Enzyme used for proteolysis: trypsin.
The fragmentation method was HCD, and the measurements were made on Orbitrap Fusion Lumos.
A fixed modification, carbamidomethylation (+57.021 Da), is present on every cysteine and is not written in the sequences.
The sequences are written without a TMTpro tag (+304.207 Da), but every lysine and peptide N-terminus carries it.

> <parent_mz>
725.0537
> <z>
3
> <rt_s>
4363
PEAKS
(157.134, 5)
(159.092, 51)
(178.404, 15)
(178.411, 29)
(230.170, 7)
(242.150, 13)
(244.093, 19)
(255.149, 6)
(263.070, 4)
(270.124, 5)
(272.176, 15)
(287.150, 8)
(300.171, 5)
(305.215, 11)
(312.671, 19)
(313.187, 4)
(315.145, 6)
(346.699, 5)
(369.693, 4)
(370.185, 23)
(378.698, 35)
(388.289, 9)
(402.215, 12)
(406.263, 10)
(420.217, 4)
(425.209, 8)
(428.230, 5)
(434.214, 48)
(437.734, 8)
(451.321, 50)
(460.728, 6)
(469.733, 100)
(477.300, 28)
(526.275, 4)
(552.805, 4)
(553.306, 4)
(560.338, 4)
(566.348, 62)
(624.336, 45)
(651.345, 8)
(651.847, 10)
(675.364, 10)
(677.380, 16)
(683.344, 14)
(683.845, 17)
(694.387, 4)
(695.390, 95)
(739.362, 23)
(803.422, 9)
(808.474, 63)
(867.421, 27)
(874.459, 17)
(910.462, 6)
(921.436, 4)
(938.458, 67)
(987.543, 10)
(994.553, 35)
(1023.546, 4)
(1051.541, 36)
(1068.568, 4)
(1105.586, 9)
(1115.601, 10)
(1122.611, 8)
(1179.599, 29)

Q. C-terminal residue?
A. Lysine [K].

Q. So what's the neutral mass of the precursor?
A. In daltons, 2172.139, from (m/z − 1.00728) × 3.

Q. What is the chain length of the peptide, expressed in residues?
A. It has 13 residues.

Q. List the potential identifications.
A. TAM[Oxidation]DQALQWLEDK [0.99]

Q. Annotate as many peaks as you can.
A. 159.092 [imm(W)] | 242.150 [int. LQ] | 244.093 [int. DQ] | 263.070 [int. M[Oxidation]D] | 272.176 [int. WL-CO] | 287.150 [int. QW-CO] | 300.171 [int. WL] | 305.215 [cleaved tag] | 313.187 [int. QAL] | 315.145 [int. QW] | 406.263 [b1+] | 428.230 [int. LQW] | 451.321 [y1+] | 477.300 [b2+] | 552.805 [y6-H2O++] | 553.306 [y6-H2O++ iso1] | 560.338 [b3-CH4SO+] | 566.348 [y2+] | 624.336 [b3+] | 675.364 [b4-CH4SO+] | 677.380 [y3-H2O+] | 695.390 [y3+] | 739.362 [b4+] | 803.422 [b5-CH4SO+] | 808.474 [y4+] | 867.421 [b5+] | 874.459 [b6-CH4SO+] | 910.462 [a6+] | 921.436 [b6-NH3+] | 938.458 [b6+] | 987.543 [b7-CH4SO+] | 994.553 [y5+] | 1023.546 [a7+] | 1051.541 [b7+] | 1105.586 [y6-NH3+] | 1115.601 [b8-CH4SO+] | 1122.611 [y6+] | 1179.599 [b8+]

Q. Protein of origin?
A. Glutathione S-transferase theta-2B (GSTT2B, P0CG30), residues 137 to 149; the same sequence is also encoded elsewhere (other genes: 1).

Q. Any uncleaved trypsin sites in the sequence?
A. Missed sites: 0.

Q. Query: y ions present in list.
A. y1, y2, y3, y4, y5 and y6.

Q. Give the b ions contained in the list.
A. b1, b2, b3, b4, b5, b6, b7 and b8.